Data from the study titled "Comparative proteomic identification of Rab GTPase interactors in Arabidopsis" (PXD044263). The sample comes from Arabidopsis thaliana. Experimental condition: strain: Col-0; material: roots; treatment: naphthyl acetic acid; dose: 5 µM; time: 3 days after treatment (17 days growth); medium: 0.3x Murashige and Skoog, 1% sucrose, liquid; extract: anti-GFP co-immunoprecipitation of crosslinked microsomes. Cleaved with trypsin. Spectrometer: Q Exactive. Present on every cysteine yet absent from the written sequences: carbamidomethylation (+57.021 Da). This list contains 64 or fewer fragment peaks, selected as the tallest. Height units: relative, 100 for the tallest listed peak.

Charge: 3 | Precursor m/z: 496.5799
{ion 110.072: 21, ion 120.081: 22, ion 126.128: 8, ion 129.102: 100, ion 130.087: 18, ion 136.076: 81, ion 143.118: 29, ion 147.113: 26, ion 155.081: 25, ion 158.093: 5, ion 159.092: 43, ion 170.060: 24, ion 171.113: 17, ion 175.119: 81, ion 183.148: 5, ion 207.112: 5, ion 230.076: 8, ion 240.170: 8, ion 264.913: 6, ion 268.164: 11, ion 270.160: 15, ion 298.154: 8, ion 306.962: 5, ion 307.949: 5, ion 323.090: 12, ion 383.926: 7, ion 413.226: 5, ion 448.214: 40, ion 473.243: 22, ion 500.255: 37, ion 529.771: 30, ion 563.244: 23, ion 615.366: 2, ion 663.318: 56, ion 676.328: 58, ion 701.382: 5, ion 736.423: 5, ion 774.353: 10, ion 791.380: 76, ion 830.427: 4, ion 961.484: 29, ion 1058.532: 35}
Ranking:
* LGGDSPGIQYSTHR	99%
Elemental formula: C63H98N20O22; Share of listed intensity explained: 54%; Measured neutral mass: 1486.718 Da; Order taken from the database: L1-G2, G3-S5, G7-I8, T12-H13
Peak labels: 175.119 (y1+), 136.076 (Imm-Y), 791.380 (y6+), 663.318 (y5+), 500.255 (y4+), 1058.532 (y9+), 529.771 (y9++), 961.484 (y8+), 143.118 (a2+), 155.081 (int(PG)), 110.072 (Imm-H), 171.113 (b2+), 268.164 (int(PGI)), 774.353 (y6-NH3+), 230.076 (int(GGD)), 413.226 (y3+), 158.093 (y1-NH3+)